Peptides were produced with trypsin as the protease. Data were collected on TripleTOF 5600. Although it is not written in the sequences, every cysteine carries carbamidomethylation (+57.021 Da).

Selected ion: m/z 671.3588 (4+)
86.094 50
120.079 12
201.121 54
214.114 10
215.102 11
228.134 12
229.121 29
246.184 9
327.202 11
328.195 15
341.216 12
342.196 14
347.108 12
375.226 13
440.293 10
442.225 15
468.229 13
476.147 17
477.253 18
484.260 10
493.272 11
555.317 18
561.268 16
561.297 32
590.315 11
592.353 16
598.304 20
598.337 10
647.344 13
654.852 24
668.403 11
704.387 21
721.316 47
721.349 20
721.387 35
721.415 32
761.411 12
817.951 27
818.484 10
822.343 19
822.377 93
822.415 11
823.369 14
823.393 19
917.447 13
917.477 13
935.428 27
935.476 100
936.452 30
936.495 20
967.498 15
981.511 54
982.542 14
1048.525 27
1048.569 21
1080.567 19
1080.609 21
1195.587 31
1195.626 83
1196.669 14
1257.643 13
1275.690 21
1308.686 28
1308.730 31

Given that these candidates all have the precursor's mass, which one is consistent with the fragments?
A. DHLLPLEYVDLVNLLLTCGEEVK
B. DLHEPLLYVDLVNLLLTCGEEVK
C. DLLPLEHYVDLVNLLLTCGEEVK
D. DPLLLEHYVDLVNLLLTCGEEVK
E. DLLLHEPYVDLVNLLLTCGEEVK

The answer is E, DLLLHEPYVDLVNLLLTCGEEVK. Matched b and y ions per candidate: 16 for A, 17 for B, 18 for C, 16 for D and 20 for E.

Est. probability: 0.99
Assignments:
86.094 → immonium L/I
201.121 → a2
228.134 → int(NL)
229.121 → b2
246.184 → y2
342.196 → b3
375.226 → y3
468.229 → y8^2
476.147 → int(CGEE)
561.297 → y5
592.353 → b5
598.304 → b10^2
654.852 → b11^2
704.387 → b12^2
721.316 → y6
721.387 → b6
761.411 → b13^2
817.951 → b14^2
822.377 → y7
917.447 → y8-H2O
981.511 → b8
1048.525 → y9
1080.567 → b9
1195.587 → b10
1257.643 → y11-H2O
1275.690 → y22-NH3^2
1308.686 → b11